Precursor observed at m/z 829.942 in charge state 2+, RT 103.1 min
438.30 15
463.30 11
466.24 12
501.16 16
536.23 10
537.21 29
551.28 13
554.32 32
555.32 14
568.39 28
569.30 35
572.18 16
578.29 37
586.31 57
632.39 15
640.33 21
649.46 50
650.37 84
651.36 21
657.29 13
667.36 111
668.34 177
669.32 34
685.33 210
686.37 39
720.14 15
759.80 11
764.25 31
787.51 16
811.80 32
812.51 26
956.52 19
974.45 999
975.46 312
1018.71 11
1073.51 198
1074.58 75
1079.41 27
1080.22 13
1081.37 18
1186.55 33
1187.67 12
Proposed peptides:
  ALSSNLVPLWDSATGK: 0.90
Modified residues: none
Theoretical neutral mass: 1657.8675 Da
Matched intensity: 82%
Backbone bonds with an ion: 5 of 15
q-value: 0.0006
From protein: Nodule lectin (NLEC1, Q40987)
Species: Pisum sativum
Stretches of unproven order: A1-N5, P8-L9, D11-K16
Marked peaks:
mz,ion
537.21,y(10)²⁺
568.39,b(6)-H2O
569.30,b(6)-NH3
578.29,y(6)
586.31,b(6)
667.36,b(7)-H2O
668.34,b(7)-NH3
669.32,b(7)-NH3 iso1
685.33,b(7)
686.37,b(7) iso1
764.25,y(7)
974.45,y(9)
975.46,y(9) iso1
1073.51,y(10)
1074.58,y(10) iso1
1186.55,y(11)
1187.67,y(11) iso1

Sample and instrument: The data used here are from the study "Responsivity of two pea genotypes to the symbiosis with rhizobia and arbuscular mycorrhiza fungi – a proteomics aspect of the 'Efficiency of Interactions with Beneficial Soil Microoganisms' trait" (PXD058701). Species: Lathyrus oleraceus. Sample conditions: strain: k-3358 (low responsive); material: root; treatment: Rhizobium leguminosarum bv. viciae RCAM 1026 + arbuscular mycorrhizal fungi; time: 4 weeks growth; medium: non-sterile soil. Digestion: trypsin. Acquired on LTQ Orbitrap with CID. Low-resolution MS/MS; allow 0.5 m/z on fragment masses.